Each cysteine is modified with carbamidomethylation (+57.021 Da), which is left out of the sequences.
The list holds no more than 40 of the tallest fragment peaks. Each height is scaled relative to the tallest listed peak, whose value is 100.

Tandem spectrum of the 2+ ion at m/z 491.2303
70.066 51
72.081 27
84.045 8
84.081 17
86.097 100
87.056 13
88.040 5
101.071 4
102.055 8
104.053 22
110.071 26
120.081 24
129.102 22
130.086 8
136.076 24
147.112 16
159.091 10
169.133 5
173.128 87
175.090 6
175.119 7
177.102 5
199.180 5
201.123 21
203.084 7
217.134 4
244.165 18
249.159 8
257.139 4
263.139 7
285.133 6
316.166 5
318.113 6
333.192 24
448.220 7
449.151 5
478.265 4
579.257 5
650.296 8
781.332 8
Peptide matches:
#1 SLMAMDWK (99%)
Modified residues: none
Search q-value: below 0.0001
Annotation: 84.08 K-NH3 immonium | 86.10 L/I immonium | 88.04 D immonium | 104.05 M immonium | 129.10 y1-H2O | 130.09 y1-NH3 | 147.11 y1 | 159.09 W immonium | 173.13 a2 | 175.09 internal MA-CO | 201.12 b2 | 203.08 internal MA | 316.17 y2-NH3 | 318.11 internal AMD | 333.19 y2 | 448.22 y3 | 449.15 internal MAMD | 579.26 y4 | 650.30 y5 | 781.33 y6

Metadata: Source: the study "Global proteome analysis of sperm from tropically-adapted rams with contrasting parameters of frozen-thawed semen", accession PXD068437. The specimen is from Ovis aries. Recorded for this sample: strain: hair sheep. Proteins were subjected to digestion with trypsin. Data were collected on Q Exactive Plus.